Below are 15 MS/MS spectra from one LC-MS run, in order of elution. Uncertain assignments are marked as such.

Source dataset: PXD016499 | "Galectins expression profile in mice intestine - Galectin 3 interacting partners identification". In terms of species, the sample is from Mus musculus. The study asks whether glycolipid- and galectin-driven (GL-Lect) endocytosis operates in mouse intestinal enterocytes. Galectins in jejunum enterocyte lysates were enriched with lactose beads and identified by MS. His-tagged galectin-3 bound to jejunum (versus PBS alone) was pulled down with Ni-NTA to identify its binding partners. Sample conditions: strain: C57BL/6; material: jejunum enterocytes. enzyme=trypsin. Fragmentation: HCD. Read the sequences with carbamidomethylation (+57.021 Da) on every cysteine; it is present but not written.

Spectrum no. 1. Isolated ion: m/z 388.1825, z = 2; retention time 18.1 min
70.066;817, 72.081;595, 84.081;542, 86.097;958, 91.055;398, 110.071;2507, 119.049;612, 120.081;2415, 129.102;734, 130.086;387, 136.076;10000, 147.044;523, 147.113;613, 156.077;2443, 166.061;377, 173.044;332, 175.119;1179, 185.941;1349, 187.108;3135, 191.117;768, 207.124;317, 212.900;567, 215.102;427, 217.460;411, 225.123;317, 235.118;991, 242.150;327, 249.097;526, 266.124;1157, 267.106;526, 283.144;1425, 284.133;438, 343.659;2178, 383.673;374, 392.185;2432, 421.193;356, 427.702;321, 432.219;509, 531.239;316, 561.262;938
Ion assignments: Imm-V = 72.081, y1+ = 175.119, a2+ = 187.108, b2+ = 215.102, y4+ = 432.219, y5+ = 561.262
Interpretation: DVEAADR
Probability: 0.90

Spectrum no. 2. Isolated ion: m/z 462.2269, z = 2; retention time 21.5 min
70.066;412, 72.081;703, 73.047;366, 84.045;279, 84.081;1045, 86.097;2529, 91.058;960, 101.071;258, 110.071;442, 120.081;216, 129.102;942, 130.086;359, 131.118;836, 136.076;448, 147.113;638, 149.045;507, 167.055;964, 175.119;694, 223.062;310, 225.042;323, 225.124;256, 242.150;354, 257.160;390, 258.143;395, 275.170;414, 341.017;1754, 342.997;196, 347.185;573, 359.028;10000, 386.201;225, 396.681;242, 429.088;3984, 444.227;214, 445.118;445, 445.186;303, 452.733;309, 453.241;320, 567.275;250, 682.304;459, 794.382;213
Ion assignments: Imm-E-H2O = 84.045, Imm-K-NH3 = 84.081, Imm-L/I = 86.097, Imm-Q = 101.071, y1-H2O+ = 129.102, y1-NH3+ = 130.086, Imm-Y = 136.076, y1+ = 147.113, b2-NH3+ = 225.124, b2+ = 242.150, y2-H2O+ = 257.160, y2-NH3+ = 258.143, y2+ = 275.170, y3-H2O+ = 386.201, y6-H2O++ = 396.681, y4+ = 567.275, y5+ = 682.304
Interpretation: LQDYEQK
Probability: 0.98

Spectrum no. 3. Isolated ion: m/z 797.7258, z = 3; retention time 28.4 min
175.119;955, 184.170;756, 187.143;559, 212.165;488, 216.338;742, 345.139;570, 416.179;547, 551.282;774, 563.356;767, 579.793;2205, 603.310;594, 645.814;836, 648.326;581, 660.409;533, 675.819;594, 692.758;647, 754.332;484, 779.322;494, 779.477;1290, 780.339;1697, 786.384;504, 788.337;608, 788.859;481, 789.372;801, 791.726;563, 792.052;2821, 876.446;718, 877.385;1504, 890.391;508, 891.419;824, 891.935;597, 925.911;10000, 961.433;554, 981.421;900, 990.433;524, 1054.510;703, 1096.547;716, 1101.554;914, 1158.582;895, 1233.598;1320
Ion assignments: y1+ = 175.119, y9++ = 551.282, y10++ = 579.793, b12++ = 645.814, y11++ = 648.326, parent-H2O+++ = 791.726, parent-NH3+++ = 792.052, y7+ = 876.446, y15++ = 891.419, b10+ = 1096.547, y9+ = 1101.554, y10+ = 1158.582, b11+ = 1233.598
Interpretation: IGNPLDRDTNHGPQNHEAHLR
Probability: 0.90

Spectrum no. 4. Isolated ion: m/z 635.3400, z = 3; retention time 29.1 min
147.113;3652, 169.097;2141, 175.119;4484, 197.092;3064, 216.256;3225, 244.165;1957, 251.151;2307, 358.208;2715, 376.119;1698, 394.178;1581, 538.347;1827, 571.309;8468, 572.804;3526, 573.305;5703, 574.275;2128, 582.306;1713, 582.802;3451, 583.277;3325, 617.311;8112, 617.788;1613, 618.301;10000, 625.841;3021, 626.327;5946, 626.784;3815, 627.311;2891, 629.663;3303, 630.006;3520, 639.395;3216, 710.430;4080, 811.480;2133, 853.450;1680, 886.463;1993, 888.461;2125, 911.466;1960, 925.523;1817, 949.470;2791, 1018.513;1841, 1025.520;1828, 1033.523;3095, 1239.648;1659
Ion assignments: y1+ = 175.119, y4+ = 538.347, parent-NH3+++ = 629.663, y5+ = 639.395, y6+ = 710.430, y7+ = 811.480, y17++ = 888.461, y8+ = 925.523, y11+ = 1239.648
Interpretation: KASGLHAADQNTATHLIR
Probability: 0.90

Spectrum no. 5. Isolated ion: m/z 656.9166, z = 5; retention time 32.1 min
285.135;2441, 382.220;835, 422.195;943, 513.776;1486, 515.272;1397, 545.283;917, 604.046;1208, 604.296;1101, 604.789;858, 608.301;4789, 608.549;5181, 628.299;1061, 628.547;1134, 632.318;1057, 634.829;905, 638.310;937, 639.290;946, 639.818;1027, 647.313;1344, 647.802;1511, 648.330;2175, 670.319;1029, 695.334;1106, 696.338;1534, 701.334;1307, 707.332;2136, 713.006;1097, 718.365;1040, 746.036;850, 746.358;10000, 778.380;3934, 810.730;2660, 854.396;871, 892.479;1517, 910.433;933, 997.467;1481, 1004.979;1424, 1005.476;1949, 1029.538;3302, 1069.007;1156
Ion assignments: b3+ = 382.220, y10++ = 513.776, b4+ = 545.283, b11-NH3++ = 604.296, internal PPVQGE = 608.301, b5+ = 632.318, y12++ = 634.829, a6+ = 718.365, b6+ = 746.358
Interpretation: RPQYSNPPVQGEVMENADNQGAGEQGRPVR
Probability: 0.60
Further peaks fit a co-eluting peptide: FHHTFSPEIAK (2+), giving b2+ = 285.135, b3+ = 422.195, b7+ = 854.396, y8+ = 892.479, y9+ = 1029.538

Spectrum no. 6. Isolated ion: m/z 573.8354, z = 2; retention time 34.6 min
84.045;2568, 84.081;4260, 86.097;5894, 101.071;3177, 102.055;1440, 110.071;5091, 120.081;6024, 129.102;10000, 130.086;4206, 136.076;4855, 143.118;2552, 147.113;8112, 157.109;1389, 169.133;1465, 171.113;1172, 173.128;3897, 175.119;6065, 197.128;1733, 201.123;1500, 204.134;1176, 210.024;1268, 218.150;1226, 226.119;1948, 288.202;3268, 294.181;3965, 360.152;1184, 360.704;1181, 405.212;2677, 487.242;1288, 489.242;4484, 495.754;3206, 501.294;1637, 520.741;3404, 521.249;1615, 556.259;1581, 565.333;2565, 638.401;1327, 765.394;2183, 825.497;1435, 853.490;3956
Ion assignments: Imm-Q-NH3 = 84.045, Imm-K-NH3 = 84.081, Imm-L/I = 86.097, Imm-Q = 101.071, Imm-F = 120.081, y1-H2O+ = 129.102, y1-NH3+ = 130.086, y1+ = 147.113, y2+ = 294.181, y3-NH3+ = 405.212, b6+ = 638.401, a8+ = 825.497, b8+ = 853.490
Interpretation: RPVTLASQFK
Probability: 0.90

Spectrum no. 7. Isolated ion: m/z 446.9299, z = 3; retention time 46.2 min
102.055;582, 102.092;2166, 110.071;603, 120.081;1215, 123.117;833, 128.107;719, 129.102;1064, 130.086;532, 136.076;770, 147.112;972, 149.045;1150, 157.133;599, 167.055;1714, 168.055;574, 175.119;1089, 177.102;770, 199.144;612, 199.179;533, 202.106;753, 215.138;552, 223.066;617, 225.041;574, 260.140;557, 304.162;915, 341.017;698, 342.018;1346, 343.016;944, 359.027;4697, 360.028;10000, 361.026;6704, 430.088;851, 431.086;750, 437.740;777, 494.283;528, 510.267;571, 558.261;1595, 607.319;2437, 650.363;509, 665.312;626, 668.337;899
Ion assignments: b2-NH3++ = 120.081, y1-H2O+ = 129.102, y1-NH3+ = 130.086, y1+ = 147.112, b3-H2O++ = 177.102
Interpretation: VRDVQGPLVLDK
Probability: 0.60

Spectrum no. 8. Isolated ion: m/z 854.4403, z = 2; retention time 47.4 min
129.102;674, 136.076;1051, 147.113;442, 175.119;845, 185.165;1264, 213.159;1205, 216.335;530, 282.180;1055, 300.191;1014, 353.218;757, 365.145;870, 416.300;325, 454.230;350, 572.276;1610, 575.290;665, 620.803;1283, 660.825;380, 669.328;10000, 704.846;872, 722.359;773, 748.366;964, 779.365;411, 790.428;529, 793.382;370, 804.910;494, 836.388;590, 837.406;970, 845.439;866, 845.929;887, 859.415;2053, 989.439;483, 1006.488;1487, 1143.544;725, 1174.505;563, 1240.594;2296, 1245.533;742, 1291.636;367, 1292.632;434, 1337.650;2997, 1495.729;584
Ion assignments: y1+ = 175.119, a2+ = 185.165, b2+ = 213.159, b3-H2O+ = 282.180, b3+ = 300.191, b4-H2O+ = 353.218, y9++ = 572.276, y5+ = 575.290, y10++ = 620.803, y11++ = 669.328, y12++ = 704.846, y6+ = 722.359, y13++ = 748.366, y14++ = 804.910, parent-H2O++ = 845.439, parent-NH3++ = 845.929, y7+ = 859.415, y8+ = 1006.488, y9+ = 1143.544, y10+ = 1240.594, y11+ = 1337.650, y13+ = 1495.729
Interpretation: VLSAPPHFHFGQTNR
Probability: 0.99

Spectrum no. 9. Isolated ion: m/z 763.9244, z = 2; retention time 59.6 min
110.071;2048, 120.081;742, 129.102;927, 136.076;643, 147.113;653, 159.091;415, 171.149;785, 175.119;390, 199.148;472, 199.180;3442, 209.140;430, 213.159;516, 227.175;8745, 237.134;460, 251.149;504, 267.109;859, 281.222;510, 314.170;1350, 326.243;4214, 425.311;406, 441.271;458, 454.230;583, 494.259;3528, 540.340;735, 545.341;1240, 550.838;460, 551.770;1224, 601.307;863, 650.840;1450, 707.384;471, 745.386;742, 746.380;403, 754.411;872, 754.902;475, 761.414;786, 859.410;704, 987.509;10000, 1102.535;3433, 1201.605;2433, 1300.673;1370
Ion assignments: y1-H2O+ = 129.102, y1+ = 147.113, a2+ = 199.180, internal LV = 213.159, b2+ = 227.175, internal VVD = 314.170, b3+ = 326.243, b4+ = 425.311, y8++ = 494.259, b5+ = 540.340, y4+ = 545.341, y9++ = 551.770, y10++ = 601.307, y11++ = 650.840, y12++ = 707.384, y6+ = 761.414, y8+ = 987.509, y9+ = 1102.535, y10+ = 1201.605, y11+ = 1300.673
Interpretation: LLVVDPETDERLK
Probability: 0.99

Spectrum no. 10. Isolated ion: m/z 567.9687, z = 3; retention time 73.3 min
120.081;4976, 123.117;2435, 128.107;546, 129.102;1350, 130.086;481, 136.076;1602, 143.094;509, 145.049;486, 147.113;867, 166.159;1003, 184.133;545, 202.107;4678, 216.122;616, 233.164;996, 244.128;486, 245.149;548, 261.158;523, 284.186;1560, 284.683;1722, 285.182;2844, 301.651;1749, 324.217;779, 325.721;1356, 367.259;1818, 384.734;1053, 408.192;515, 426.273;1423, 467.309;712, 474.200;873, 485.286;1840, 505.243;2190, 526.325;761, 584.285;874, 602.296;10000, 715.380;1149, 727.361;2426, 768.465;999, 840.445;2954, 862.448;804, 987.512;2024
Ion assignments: Imm-F = 120.081, y1-H2O+ = 129.102, y1-NH3+ = 130.086, y1+ = 147.113, internal IF-CO = 233.164, b2+ = 244.128, internal IF = 261.158, y5++ = 301.651, y3+ = 408.192, y4+ = 505.243, y5-H2O+ = 584.285, y5+ = 602.296, y6+ = 715.380, b7+ = 727.361, b8+ = 840.445, y7+ = 862.448, b9+ = 987.512
Interpretation: KDPELSGIFLPPCTK
Probability: 0.99

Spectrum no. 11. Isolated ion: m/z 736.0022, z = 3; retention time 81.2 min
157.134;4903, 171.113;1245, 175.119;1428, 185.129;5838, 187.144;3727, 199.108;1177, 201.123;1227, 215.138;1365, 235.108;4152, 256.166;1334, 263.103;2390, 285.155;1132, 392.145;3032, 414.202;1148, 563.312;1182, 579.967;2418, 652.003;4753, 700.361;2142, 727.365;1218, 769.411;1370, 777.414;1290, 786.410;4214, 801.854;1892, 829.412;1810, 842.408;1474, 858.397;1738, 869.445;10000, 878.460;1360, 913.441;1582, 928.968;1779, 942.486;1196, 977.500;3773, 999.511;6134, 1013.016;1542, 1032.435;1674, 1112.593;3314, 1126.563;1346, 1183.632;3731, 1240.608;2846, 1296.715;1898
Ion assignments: a2+ = 235.108, b2+ = 263.103, b3+ = 392.145, y14++ = 801.854, y15++ = 858.397, y9+ = 1032.435
Interpretation: DFEVIAEEQIHQDDFGEGK
Probability: 0.90

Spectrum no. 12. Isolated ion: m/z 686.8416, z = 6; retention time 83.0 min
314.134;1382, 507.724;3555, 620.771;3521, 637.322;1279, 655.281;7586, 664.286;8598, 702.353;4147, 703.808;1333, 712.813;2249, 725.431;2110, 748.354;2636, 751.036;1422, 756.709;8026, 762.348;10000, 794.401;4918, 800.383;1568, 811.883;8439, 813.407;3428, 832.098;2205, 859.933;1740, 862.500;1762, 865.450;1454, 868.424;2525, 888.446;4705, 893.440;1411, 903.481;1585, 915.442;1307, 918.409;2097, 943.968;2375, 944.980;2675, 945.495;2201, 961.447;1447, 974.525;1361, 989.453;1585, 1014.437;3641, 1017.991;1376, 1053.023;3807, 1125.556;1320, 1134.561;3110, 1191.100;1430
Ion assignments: internal PES = 314.134, b9++ = 507.724, b11++ = 620.771, b12-H2O++ = 655.281, b12++ = 664.286, y18+++ = 702.353, b13-H2O++ = 703.808, b13++ = 712.813, y6+ = 725.431, y19+++ = 756.709, b14++ = 762.348, y20+++ = 794.401, b15++ = 811.883, y21+++ = 832.098, y14++ = 859.933, b16++ = 868.424, y15++ = 888.446, y16++ = 944.980, b9+ = 1014.437, y18++ = 1053.023, y19-H2O++ = 1125.556, y19++ = 1134.561, y20++ = 1191.100
Interpretation: GDHRYPSSNPESPVVILYSEIGHEEFSNIHHQLISK
Probability: 0.90

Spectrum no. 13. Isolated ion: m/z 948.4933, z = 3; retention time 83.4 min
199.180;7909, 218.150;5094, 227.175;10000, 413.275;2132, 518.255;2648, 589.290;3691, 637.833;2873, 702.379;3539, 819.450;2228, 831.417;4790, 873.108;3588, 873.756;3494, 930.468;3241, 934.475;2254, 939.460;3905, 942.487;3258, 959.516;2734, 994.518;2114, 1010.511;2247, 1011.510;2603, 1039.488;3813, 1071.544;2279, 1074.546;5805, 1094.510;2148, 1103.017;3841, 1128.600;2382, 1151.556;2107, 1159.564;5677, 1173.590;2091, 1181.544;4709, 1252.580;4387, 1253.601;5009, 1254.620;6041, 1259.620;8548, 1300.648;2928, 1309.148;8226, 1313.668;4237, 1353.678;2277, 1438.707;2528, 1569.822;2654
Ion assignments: a2+ = 199.180, y2+ = 218.150, b2+ = 227.175, b4+ = 413.275, y5+ = 518.255, y6+ = 589.290, y12++ = 637.833, y7+ = 702.379, y8+ = 831.417, y24+++ = 873.108, b17-NH3++ = 934.475, parent-H2O+++ = 942.487, y9+ = 959.516, b19++ = 1071.544, y10+ = 1074.546, y20-NH3++ = 1094.510, y20++ = 1103.017, y21++ = 1159.564, y11+ = 1173.590, y23++ = 1259.620, y24-NH3++ = 1300.648, y24++ = 1309.148, b24++ = 1313.668, b14+ = 1569.822
Interpretation: ILVSLLQASRDEEDTVDKELAGQDAK
Probability: 0.99

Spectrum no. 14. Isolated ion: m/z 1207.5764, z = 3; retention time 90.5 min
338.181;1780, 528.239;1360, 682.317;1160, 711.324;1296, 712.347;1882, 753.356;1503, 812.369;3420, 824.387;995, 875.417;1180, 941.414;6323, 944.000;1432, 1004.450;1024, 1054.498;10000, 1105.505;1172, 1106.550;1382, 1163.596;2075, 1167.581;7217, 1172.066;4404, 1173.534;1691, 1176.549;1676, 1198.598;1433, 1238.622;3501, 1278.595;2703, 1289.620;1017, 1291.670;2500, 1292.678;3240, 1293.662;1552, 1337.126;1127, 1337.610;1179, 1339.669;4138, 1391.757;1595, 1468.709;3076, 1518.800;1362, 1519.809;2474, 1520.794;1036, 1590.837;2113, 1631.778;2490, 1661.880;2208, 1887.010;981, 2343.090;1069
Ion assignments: y2+ = 338.181, y5+ = 711.324, internal PKEDEL = 712.347, y6+ = 812.369, y7+ = 941.414, y8+ = 1054.498, b11+ = 1106.550, y9+ = 1167.581, y19++ = 1172.066, y10+ = 1238.622, b13+ = 1278.595, y23++ = 1337.126, y11+ = 1339.669, y12+ = 1468.709, y13+ = 1631.778, y19+ = 2343.090
Interpretation: LLGGQTSYQSAGDPKEDELYETAIIETNCVYR
Probability: 0.90

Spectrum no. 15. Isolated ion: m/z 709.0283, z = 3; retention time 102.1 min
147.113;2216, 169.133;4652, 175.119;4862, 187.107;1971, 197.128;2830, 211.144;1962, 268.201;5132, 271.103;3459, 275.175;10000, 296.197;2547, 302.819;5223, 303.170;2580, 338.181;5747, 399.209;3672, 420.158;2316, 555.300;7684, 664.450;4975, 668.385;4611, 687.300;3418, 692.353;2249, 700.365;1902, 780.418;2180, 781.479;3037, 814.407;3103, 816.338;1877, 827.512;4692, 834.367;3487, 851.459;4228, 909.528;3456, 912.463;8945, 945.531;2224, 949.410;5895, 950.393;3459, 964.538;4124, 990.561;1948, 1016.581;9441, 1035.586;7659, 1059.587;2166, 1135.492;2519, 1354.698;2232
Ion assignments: y1+ = 175.119, y2+ = 338.181, b6+ = 664.450, y5+ = 687.300, b7+ = 827.512, y6+ = 834.367, y7+ = 949.410, b8+ = 990.561, b9-H2O+ = 1059.587, y9+ = 1135.492
Interpretation: RPLVVVYYSVDFSFDYR
Probability: 0.99